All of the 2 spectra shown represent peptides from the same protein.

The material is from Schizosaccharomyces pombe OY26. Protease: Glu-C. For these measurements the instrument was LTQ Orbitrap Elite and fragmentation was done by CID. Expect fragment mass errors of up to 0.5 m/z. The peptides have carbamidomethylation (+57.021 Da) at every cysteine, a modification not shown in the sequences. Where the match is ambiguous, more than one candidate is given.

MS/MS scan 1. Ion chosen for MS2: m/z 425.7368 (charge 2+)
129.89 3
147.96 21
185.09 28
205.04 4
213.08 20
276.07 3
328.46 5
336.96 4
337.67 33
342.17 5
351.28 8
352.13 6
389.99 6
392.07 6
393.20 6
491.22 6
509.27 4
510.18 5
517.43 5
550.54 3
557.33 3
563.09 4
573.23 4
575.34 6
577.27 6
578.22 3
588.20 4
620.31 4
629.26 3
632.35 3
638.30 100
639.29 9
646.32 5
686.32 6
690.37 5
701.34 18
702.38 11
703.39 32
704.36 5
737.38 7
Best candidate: LVKSFGAE (prob. 99%)
Assignments: 147.96 (y(1)), 185.09 (a(2)), 213.08 (b(2)), 276.07 (y(3)), 510.18 (y(5)), 557.33 (b(5)-H2O), 575.34 (b(5)), 620.31 (y(6)-H2O), 632.35 (b(6)), 638.30 (y(6)), 639.29 (y(6) M+1), 686.32 (b(7)-NH3), 703.39 (b(7)), 704.36 (b(7) M+1), 737.38 (y(7))

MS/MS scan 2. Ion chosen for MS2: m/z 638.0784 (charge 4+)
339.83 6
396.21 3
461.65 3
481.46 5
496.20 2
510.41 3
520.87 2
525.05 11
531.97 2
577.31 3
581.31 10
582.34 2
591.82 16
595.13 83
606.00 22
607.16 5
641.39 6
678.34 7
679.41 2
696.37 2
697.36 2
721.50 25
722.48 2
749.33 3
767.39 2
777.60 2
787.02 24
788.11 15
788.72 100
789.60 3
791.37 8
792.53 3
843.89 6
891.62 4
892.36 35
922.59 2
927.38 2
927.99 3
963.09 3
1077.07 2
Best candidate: SVPLEVAAPIMCAGITCYRALKE (prob. 99%)
Assignments: 520.87 (y(8)²⁺), 525.05 (y(13)³⁺), 577.31 (y(9)²⁺), 595.13 (y(15)³⁺), 606.00 (y(10)²⁺), 641.39 (y(11)²⁺), 678.34 (b(7)-H2O), 679.41 (b(7)-H2O M+1), 696.37 (b(7)), 721.50 (y(12)²⁺), 749.33 (b(8)-H2O), 767.39 (b(8)), 787.02 (y(13)²⁺), 788.72 (y(21)³⁺), 892.36 (y(15)²⁺), 963.09 (y(17)²⁺), 1077.07 (y(19)²⁺)

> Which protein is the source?
Alcohol dehydrogenase (adh1, P00332).

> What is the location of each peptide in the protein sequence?
SVPLEVAAPIMCAGITCYRALKE (145-167), LVKSFGAE (212-219).

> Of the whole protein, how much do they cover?
31 of 350 residues; coverage 9%.